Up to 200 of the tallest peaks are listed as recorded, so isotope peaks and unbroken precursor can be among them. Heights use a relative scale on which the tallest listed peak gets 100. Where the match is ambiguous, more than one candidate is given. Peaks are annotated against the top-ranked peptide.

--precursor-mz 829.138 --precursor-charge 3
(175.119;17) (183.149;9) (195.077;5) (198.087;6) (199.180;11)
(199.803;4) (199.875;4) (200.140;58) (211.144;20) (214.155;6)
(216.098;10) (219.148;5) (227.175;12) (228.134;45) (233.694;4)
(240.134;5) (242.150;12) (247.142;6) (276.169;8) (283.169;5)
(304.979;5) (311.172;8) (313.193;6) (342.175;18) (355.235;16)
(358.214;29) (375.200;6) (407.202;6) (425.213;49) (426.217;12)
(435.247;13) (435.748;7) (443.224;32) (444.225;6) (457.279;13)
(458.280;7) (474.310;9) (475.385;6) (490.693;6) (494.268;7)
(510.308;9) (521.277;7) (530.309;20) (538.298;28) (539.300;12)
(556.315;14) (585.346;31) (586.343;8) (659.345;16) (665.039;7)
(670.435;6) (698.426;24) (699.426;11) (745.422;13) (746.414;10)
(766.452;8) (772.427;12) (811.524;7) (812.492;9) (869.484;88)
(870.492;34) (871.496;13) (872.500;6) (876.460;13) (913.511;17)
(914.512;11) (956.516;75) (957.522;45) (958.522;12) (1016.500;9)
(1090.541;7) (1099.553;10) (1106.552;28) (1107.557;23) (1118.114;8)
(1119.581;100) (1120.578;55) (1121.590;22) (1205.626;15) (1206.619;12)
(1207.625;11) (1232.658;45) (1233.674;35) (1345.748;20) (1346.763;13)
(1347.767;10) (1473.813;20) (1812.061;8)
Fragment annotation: 175.119 -> y1, 530.309 -> y4, 659.345 -> y5, 772.427 -> y6, 869.484 -> y7, 435.247 -> y7^2, 956.516 -> y8, 1119.581 -> y9, 1232.658 -> y10, 1345.748 -> y11, 1473.813 -> y12, 228.134 -> b2, 342.175 -> b3, 443.224 -> b4, 556.315 -> b5, 766.452 -> b7, 913.511 -> b8, 425.213 -> b4-H2O, 538.298 -> b5-H2O, 200.140 -> a2, 183.149 -> int. IP-CO, 198.087 -> int. NT-H2O, 199.180 -> int. LL-CO, 211.144 -> int. IP, 214.155 -> int. QL-CO, 216.098 -> int. NT, 219.148 -> int. FV-CO, 227.175 -> int. LL, 242.150 -> int. QL, 247.142 -> int. FV, 355.235 -> int. QLL, 358.214 -> int. PLF, 375.200 -> int. FVQ, 457.279 -> int. PLFV, 698.426 -> int. PLFVQL, 426.217 -> b4-H2O M+1, 435.748 -> y7^2 M+1, 444.225 -> b4 M+1, 458.280 -> int. PLFV M+1, 539.300 -> b5-H2O M+1, 699.426 -> int. PLFVQL M+1, 870.492 -> y7 M+1, 871.496 -> y7 M+2, 872.500 -> y7 M+3, 914.512 -> b8 M+1, 957.522 -> y8 M+1, 958.522 -> y8 M+2, 1120.578 -> y9 M+1, 1121.590 -> y9 M+2, 1346.763 -> y11 M+1, 1347.767 -> y11 M+2
Interpretation: [+57.0215]-GLNTIPLFVQLLYSPIENIQR
Probability: 40%
Observed mass: 2484.392 Da

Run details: Source organism: Sus scrofa domesticus. Recorded for this sample: material: decellularized heart extracellular matrix hydrogel. For digestion, trypsin was used. Spectra from Q Exactive HF, fragmentation method HCD.